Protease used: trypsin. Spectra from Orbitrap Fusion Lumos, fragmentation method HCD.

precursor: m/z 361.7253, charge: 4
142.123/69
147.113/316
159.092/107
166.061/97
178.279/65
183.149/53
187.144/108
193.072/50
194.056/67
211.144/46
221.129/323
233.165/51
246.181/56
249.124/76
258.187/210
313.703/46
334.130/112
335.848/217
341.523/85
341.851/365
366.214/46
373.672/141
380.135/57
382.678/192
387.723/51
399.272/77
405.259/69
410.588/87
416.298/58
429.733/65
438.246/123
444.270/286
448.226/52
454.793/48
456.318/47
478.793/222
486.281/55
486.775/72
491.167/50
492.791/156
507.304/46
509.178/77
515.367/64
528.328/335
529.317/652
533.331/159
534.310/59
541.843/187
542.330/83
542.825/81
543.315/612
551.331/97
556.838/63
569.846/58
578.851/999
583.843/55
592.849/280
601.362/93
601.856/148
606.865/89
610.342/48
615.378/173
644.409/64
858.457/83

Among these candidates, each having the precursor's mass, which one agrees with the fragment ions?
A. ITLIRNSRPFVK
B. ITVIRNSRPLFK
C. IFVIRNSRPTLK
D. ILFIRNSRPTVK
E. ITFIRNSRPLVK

Answer: E
The number of matched b and y ions is 5 for A, 4 for B, 5 for C, 3 for D and 8 for E.

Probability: 99%
Interpreted peaks: 147.113 (y1) | 246.181 (y2) | 456.318 (y4) | 541.843 (y9++) | 615.378 (y10++) | 410.588 (y10+++) | 444.270 (y11+++) | 543.315 (b9++) | 533.331 (y9-NH3++) | 606.865 (y10-NH3++) | 534.310 (b9-H2O++) | 187.144 (a2)